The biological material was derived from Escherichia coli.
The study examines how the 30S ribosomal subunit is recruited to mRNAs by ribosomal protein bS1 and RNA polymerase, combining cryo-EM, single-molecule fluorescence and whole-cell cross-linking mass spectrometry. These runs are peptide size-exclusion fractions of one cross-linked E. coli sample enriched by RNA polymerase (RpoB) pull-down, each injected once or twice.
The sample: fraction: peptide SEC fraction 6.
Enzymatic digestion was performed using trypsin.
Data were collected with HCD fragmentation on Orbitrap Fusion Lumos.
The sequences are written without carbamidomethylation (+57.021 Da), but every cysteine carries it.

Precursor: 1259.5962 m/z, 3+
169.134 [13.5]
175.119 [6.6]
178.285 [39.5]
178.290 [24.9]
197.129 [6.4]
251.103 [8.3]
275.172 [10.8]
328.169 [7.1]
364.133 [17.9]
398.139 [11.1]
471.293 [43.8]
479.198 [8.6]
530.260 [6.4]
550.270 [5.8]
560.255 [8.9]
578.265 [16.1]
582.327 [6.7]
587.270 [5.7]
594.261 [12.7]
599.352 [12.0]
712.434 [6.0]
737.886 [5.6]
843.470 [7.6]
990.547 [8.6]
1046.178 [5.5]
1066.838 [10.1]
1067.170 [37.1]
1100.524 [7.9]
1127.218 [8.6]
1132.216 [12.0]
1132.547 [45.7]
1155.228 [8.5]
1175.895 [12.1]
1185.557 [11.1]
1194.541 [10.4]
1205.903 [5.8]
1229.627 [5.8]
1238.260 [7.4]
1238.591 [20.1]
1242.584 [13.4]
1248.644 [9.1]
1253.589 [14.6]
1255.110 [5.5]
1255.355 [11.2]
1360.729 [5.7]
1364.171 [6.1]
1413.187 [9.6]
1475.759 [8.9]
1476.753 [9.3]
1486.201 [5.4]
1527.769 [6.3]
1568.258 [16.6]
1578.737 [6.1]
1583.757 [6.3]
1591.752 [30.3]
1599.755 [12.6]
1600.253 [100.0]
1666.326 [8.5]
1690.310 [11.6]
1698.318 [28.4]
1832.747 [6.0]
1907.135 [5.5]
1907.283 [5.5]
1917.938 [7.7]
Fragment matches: y3 +GAK at 275.172, y5 +PV at 471.293, y6 +Q at 599.352, y7 +I at 712.434, y8 +M at 843.470, y9 +F at 990.547, y12 +IQE at 1360.729, y13 +D at 1475.759, y17 at 1917.938, y23 2+ at 1242.584, y27 2+ at 1486.201, y29 2+ +PM at 1600.253, y31 2+ +PV at 1698.318, y31 3+ at 1132.547, b2 +YS at 251.103, b4 +MP at 479.198, b5 +V at 578.265, y6-NH3 at 582.327, y11-H2O at 1229.627, y29-CH4SO 2+ at 1568.258, b3-H2O at 364.133, b5-H2O at 560.255, a5 at 550.270, p-CH4SO 3+ at 1238.260, p-H2O 3+ at 1253.589, internal PV-CO at 169.134, internal PV at 197.129, internal MPV at 328.169, p-CH4SO 3+ iso1 at 1238.591, y13 iso1 at 1476.753
Peptide call: YSMPVPMM(+15.99)NIIN(+0.98)GGEHADNNVDIQEFMIQPVGAK
How sure: 40%
Competing matches: YSMPVPMM(+15.99)NIINGGEHADNN(+0.98)VDIQEFMIQPVGAK - 20%; YSMPVPMM(+15.99)NIINGGEHADN(+0.98)NVDIQEFMIQPVGAK - 20%
Positional isomers that this scan does not fully resolve.
Taxon: Escherichia coli | Measured neutral mass: 3775.767 Da